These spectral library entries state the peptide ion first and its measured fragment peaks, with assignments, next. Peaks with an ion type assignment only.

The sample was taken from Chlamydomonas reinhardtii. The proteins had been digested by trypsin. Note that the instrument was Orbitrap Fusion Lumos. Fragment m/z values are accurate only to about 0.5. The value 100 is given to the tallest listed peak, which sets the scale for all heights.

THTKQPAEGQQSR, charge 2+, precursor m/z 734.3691
239.2 75 b2
340.2 23 b3
575.3 28 y5
578.3 15 b5-H2O
596.3 18 b5
872.5 100 y8
873.5 34 y8 iso1
1000.6 21 y9
1128.7 24 y10
1129.7 11 y10 iso1
1229.7 20 y11
1230.7 11 y11 iso1
Confidence: very strong

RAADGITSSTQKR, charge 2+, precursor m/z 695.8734
129.1 16 a1
157.1 13 y1-H2O
175.2 60 y1
211.1 9 b2-NH3
397.2 27 b4-NH3
414.3 100 b4
415.2 24 b4 iso1
567.2 8 b6-NH3
584.4 12 b6
601.3 12 y5-H2O
619.3 11 y5
686.9 22 parent-H2O²⁺
807.5 12 y7
960.5 17 b10
977.5 81 y9
978.5 39 y9 iso1
1060.6 8 a11
1088.6 9 b11
1092.6 8 y10
1163.6 7 y11
1216.6 21 b12
1234.7 8 y12
Confidence: very strong

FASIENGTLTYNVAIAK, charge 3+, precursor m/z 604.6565
147.2 22 y1
191.2 99 a2
201.1 23 b2-H2O or y2-NH3
218.2 65 y2
219.1 74 b2
278.1 33 a3
288.2 35 b3-H2O
306.2 27 b3
331.2 41 y3
391.3 14 a4
401.3 26 b4-H2O
402.3 79 y4
403.3 27 y4 iso1
501.4 45 y5
615.4 95 y6
616.4 40 y6 iso1
644.3 18 b6-H2O
645.4 24 b6-NH3
662.3 25 b6
778.5 94 y7
779.5 56 y7 iso1
802.4 25 b8-H2O
803.4 14 b8-H2O iso1
879.6 100 y8
880.6 67 y8 iso1
992.6 31 y9
993.7 17 y9 iso1
Confidence: very strong

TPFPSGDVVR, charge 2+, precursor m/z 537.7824
120.1 42 F immonium
157.1 3 y1-H2O
171.1 24 a2
175.2 13 y1
199.1 22 b2
257.1 2 y2-NH3
328.2 4 b3-H2O
346.2 9 b3
365.2 26 y7²⁺
373.2 13 y3
374.2 4 y3 iso1
438.8 6 y8²⁺
528.8 5 parent-H2O²⁺
545.3 9 y5
632.3 22 y6
633.4 8 y6 iso1
711.5 3 y7-H2O
712.4 17 y7-NH3
713.4 3 y7-NH3 iso1
729.4 100 y7
876.5 28 y8
877.5 18 y8 iso1
973.6 2 y9
Confidence: very strong